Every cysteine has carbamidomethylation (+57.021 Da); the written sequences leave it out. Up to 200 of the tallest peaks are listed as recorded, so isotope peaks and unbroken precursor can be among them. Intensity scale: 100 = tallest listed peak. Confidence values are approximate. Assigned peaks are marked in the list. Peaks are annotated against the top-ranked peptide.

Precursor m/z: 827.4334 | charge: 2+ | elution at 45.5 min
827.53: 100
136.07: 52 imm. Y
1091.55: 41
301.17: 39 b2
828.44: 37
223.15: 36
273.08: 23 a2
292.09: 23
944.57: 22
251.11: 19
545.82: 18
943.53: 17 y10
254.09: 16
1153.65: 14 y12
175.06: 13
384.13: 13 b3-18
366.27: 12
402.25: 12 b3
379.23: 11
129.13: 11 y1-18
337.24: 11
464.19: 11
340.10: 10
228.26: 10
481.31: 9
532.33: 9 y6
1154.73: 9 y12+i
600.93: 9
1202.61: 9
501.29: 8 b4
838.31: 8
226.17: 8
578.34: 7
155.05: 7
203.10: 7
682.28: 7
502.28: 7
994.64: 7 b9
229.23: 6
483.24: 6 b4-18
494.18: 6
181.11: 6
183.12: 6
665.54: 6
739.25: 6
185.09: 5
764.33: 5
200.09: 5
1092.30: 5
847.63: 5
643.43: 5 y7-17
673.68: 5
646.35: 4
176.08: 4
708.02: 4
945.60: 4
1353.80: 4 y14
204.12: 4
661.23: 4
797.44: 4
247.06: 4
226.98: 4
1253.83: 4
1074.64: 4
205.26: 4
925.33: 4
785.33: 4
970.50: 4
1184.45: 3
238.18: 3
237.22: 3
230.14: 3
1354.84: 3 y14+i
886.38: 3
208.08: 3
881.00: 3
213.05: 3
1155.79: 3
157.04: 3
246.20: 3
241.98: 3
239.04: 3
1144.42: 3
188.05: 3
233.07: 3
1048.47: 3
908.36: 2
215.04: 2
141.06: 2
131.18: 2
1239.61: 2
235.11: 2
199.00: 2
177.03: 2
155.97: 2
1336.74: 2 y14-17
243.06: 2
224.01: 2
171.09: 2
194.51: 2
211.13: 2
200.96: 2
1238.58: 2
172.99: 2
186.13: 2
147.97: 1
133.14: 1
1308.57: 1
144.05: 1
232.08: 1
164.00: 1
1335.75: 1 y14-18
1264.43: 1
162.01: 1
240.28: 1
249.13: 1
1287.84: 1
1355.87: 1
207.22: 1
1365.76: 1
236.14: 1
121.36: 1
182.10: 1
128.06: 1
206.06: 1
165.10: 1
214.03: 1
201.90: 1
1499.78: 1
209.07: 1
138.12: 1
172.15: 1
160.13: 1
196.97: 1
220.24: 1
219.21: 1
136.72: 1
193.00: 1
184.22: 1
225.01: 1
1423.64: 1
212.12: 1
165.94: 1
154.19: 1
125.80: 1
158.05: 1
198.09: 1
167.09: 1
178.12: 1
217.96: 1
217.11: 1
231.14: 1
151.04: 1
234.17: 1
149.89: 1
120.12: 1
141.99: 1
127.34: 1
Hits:
1. HYTVPLPADQGTGLGK [90%]
Molecular formula: C74H116N20O23; Monoisotopic mass: 1652.8522 Da; Error: +0.0 ppm; Matched intensity: 25%; Cleavages seen: 6 of 15; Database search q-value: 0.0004; Protein match: Luciferase-like oxidoreductase (MSMEI_6425, I7GFZ2); Position in protein: 136-151; Organism: Mycolicibacterium smegmatis; Stretches of unproven order: H1-Y2, P5-L6, P7-D9, G11-K16

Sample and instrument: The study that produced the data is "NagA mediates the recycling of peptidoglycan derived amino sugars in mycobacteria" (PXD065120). The sample derives from Mycolicibacterium smegmatis. Sample conditions: material: whole cells; medium: Middlebrook 7H9; time: mid-exponential phase (OD600 0.8); genotype: wild type. enzyme=trypsin. Instrument = Orbitrap Fusion. Fragment tolerance: 0.5 m/z.